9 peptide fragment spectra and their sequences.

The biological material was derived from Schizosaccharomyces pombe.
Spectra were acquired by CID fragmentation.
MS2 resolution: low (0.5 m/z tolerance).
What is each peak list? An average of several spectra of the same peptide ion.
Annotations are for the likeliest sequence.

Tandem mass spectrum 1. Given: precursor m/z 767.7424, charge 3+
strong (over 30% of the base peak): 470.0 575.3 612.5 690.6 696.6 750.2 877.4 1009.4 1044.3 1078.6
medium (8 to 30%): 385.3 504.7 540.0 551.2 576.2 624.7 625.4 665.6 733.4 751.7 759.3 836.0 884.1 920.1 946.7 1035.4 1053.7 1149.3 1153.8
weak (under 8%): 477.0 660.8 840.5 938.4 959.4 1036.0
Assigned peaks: 385.3 is y3, 733.4 is y6, 1078.6 is y9, 540.0 is y9^2, 575.3 is y10^2, 624.7 is y11^2, 1044.3 is y19^2, 1053.7 is b10, 612.5 is b12^2, 660.8 is b13^2, 959.4 is b18^2
Plausible peptides:
#1 DVPVDEVVSLVAPTFNSFPLR, probability 0.90
Modifications: none
Monoisotopic mass: 2300.2052 Da
Protein's organism: Schizosaccharomyces pombe
Order not shown by the fragments: D1-V2, P3-L10, T14-F15, N16-F18, P19-R21

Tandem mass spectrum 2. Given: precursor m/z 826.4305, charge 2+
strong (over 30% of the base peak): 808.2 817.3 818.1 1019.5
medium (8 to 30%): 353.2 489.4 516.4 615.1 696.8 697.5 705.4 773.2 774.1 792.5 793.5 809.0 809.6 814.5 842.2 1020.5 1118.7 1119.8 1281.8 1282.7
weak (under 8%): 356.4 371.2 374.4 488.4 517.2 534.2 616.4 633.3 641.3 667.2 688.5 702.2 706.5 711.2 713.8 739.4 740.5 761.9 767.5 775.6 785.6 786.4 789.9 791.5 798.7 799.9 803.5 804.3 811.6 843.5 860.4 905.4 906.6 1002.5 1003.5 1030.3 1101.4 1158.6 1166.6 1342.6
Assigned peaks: 374.4 is y3, 489.4 is y4, 705.4 is y6, 792.5 is y7, 1019.5 is y9, 1118.7 is y10, 1281.8 is y11, 371.2 is b3, 534.2 is b4, 633.3 is b5, 860.4 is b7, 356.4 is y3-H2O, 688.5 is y6-NH3, 775.6 is y7-NH3, 1002.5 is y9-NH3, 353.2 is b3-H2O, 516.4 is b4-H2O, 616.4 is b5-NH3, 843.5 is b7-NH3, 817.3 is precursor-H2O^2, 706.5 is y6 isotope, 793.5 is y7 isotope, 1003.5 is y9-NH3 isotope, 1020.5 is y9 isotope, 1119.8 is y10 isotope, 1282.7 is y11 isotope
Plausible peptides:
#1 EIQYVNLSTDDVKK, probability 0.99
Modifications: none
Monoisotopic mass: 1650.8465 Da
Protein's organism: Schizosaccharomyces pombe
Order not shown by the fragments: E1-Q3, N6-L7, T9-D10, V12-K14

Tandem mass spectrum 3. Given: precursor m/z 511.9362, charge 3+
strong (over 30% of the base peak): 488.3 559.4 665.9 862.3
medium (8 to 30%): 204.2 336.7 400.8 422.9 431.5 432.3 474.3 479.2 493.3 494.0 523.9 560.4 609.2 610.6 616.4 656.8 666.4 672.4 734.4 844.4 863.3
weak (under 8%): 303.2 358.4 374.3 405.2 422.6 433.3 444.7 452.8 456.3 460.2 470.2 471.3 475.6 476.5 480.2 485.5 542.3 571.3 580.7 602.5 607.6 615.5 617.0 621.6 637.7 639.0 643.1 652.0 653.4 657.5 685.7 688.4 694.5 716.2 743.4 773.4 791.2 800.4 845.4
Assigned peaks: 204.2 is y2, 303.2 is y3, 374.3 is y4, 488.3 is y5, 559.4 is y6, 672.4 is y7, 336.7 is y7^2, 743.4 is y8, 800.4 is y9, 400.8 is y9^2, 639.0 is y13^2, 688.4 is y14^2, 405.2 is b4, 734.4 is b7, 862.3 is b9, 523.9 is b11^2, 616.4 is b13^2, 665.9 is b14^2, 542.3 is y6-NH3, 773.4 is b8-H2O, 844.4 is b9-H2O, 422.9 is b9-H2O^2, 479.2 is b10-H2O^2, 656.8 is b14-H2O^2, 560.4 is y6 isotope, 845.4 is b9-H2O isotope, 863.3 is b9 isotope
Plausible peptides:
#1 GTVM(ox)DTLGAIANAVGK, probability 0.99
Modifications: oxidation on M4
Monoisotopic mass: 1532.7868 Da
Protein's organism: Schizosaccharomyces pombe
Order not shown by the fragments: G1-T2, D5-L7, G15-K16

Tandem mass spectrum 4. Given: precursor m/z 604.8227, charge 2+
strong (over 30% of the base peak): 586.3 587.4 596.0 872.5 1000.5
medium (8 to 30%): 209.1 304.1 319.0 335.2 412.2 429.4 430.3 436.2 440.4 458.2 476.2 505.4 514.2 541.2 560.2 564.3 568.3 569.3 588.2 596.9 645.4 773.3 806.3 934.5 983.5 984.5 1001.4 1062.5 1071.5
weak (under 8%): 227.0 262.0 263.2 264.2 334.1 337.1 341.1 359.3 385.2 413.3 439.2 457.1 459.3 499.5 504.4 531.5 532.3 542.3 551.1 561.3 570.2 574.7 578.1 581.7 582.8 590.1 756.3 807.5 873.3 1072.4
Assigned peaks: 532.3 is y4, 645.4 is y5, 773.3 is y6, 872.5 is y7, 1000.5 is y8, 1071.5 is y9, 209.1 is b2, 337.1 is b3, 436.2 is b4, 564.3 is b5, 806.3 is b7, 934.5 is b8, 1062.5 is b9, 385.2 is y3-H2O, 514.2 is y4-H2O, 756.3 is y6-NH3, 983.5 is y8-NH3, 596.0 is precursor-H2O^2, 984.5 is y8-NH3 isotope, 1001.4 is y8 isotope, 1072.4 is y9 isotope
Plausible peptides:
#1 HAQVQLEQQK, probability 0.99
Modifications: none
Monoisotopic mass: 1207.6309 Da
Protein's organism: Schizosaccharomyces pombe
Order not shown by the fragments: none

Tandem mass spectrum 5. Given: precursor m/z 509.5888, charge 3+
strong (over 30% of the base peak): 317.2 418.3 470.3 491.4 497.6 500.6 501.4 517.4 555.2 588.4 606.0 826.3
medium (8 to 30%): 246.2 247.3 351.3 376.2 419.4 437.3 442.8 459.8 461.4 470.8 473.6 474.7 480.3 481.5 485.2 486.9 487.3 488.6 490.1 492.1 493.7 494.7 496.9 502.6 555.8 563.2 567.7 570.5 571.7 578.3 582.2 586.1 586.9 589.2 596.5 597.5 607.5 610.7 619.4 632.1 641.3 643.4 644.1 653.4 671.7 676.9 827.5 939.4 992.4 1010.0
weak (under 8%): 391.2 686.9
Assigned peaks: 246.2 is y2, 317.2 is y3, 418.3 is y4, 517.4 is y5, 588.4 is y6, 351.3 is y7^2, 437.3 is y9^2, 376.2 is b3, 826.3 is b7, 939.4 is b8, 470.3 is b8^2, 555.2 is b10^2, 606.0 is b11^2, 641.3 is b12^2, 676.9 is b13^2, 461.4 is b8-H2O^2, 496.9 is b9-H2O^2, 419.4 is y4 isotope
Plausible peptides:
#1 EM(ox)VYDTALAVTAAR, probability 0.99
Modifications: oxidation on M2
Monoisotopic mass: 1525.7446 Da
Protein's organism: Schizosaccharomyces pombe
Order not shown by the fragments: E1-V3, Y4-D5, T6-A7

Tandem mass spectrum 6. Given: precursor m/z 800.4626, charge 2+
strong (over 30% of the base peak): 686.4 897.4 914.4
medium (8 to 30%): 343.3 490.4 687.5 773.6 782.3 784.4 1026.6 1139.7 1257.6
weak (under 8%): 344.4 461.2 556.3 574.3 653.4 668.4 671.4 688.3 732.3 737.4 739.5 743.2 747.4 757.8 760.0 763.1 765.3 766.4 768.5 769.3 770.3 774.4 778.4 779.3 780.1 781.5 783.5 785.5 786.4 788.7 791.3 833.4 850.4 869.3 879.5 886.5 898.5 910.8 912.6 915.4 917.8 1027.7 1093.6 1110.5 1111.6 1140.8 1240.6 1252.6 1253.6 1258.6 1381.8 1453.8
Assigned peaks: 343.3 is y3, 490.4 is y4, 686.4 is y6, 912.6 is y8, 1026.6 is y9, 1139.7 is y10, 1381.8 is y12, 461.2 is b4, 574.3 is b5, 914.4 is b8, 1110.5 is b10, 1257.6 is b11, 1453.8 is b13, 668.4 is y6-H2O, 781.5 is y7-H2O, 782.3 is y7-NH3, 556.3 is b5-H2O, 671.4 is b6-NH3, 784.4 is b7-NH3, 897.4 is b8-NH3, 1093.6 is b10-NH3, 1240.6 is b11-NH3, 886.5 is a8, 687.5 is y6 isotope, 785.5 is b7-NH3 isotope, 898.5 is b8-NH3 isotope, 915.4 is b8 isotope, 1027.7 is y9 isotope, 1111.6 is b10 isotope, 1140.8 is y10 isotope, 1258.6 is b11 isotope
Plausible peptides:
#1 AM(ox)ELLNLIPVFPVK, probability 0.99
Modifications: oxidation on M2
Monoisotopic mass: 1598.9106 Da
Protein's organism: Schizosaccharomyces pombe
Order not shown by the fragments: A1-M2, E3-L4, P9-V10, P12-V13

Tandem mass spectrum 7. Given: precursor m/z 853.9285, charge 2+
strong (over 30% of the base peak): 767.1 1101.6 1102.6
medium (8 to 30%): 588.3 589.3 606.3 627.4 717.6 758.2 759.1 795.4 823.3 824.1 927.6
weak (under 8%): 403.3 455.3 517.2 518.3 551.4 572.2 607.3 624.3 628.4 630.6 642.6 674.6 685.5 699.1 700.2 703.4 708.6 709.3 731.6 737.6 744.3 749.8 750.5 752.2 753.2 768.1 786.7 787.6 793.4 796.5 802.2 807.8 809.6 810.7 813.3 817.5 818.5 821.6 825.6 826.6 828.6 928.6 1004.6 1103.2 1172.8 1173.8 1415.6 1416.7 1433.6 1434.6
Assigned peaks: 630.6 is y6, 793.4 is y7, 1004.6 is y9, 1101.6 is y10, 551.4 is y10^2, 1172.8 is y11, 606.3 is b5, 703.4 is b6, 1433.6 is b12, 717.6 is b12^2, 767.1 is b13^2, 795.4 is b14^2, 403.3 is b3-H2O, 517.2 is b4-H2O, 588.3 is b5-H2O, 1415.6 is b12-H2O, 607.3 is b5 isotope, 1102.6 is y10 isotope, 1173.8 is y11 isotope, 1434.6 is b12 isotope
Plausible peptides:
#1 EYQNAPPNYRSLVGV, probability 0.99
Modifications: none
Monoisotopic mass: 1705.8424 Da
Protein's organism: Schizosaccharomyces pombe
Order not shown by the fragments: E1-N4, P7-N8, R10-L12

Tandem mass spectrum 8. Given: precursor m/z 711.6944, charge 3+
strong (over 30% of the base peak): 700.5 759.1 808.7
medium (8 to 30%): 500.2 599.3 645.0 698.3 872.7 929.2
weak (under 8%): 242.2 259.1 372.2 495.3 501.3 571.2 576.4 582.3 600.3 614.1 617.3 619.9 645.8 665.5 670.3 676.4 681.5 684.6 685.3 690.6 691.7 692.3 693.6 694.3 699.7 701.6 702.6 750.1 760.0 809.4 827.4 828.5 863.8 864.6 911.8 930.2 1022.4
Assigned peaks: 495.3 is y4, 665.5 is y6, 645.0 is y11^2, 759.1 is y13^2, 808.7 is y14^2, 872.7 is y15^2, 582.3 is y15^3, 929.2 is y16^2, 619.9 is y16^3, 700.5 is y12-H2O^2, 259.1 is b2-H2O, 372.2 is b3-H2O, 500.2 is b4-H2O, 599.3 is b5-H2O, 698.3 is b6-H2O
Plausible peptides:
#1 EM(ox)LQVVEPYVTYGIPNHK, probability 0.90
Modifications: oxidation on M2
Monoisotopic mass: 2132.0612 Da
Protein's organism: Schizosaccharomyces pombe
Order not shown by the fragments: E1-M2, V6-E7, P8-Y12, G13-I14, P15-K18

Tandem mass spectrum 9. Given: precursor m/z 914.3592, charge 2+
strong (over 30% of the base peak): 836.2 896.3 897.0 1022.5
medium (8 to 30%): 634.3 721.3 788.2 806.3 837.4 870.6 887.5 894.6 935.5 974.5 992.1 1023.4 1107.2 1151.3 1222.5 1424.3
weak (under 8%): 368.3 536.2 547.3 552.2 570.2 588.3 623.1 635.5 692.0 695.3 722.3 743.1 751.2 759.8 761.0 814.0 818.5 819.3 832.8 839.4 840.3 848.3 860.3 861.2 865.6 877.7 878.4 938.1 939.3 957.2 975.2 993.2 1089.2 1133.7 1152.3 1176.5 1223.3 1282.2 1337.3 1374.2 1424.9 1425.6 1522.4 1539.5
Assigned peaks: 547.3 is y4, 634.3 is y5, 721.3 is y6, 836.2 is y7, 935.5 is y8, 1022.5 is y9, 1151.3 is y10, 1222.5 is y11, 1424.3 is y13, 806.3 is b9, 992.1 is b11, 1107.2 is b12, 819.3 is y7-NH3, 588.3 is b7-H2O, 788.2 is b9-H2O, 1089.2 is b12-H2O, 1176.5 is b13-H2O, 722.3 is y6 isotope, 993.2 is b11 isotope, 1023.4 is y9 isotope, 1152.3 is y10 isotope, 1223.3 is y11 isotope
Plausible peptides:
#1 GGSSDSDAESVDSSEENR, probability 0.99
Modifications: none
Monoisotopic mass: 1826.7038 Da
Protein's organism: Schizosaccharomyces pombe
Order not shown by the fragments: G1-D5, S6-D7, E15-R18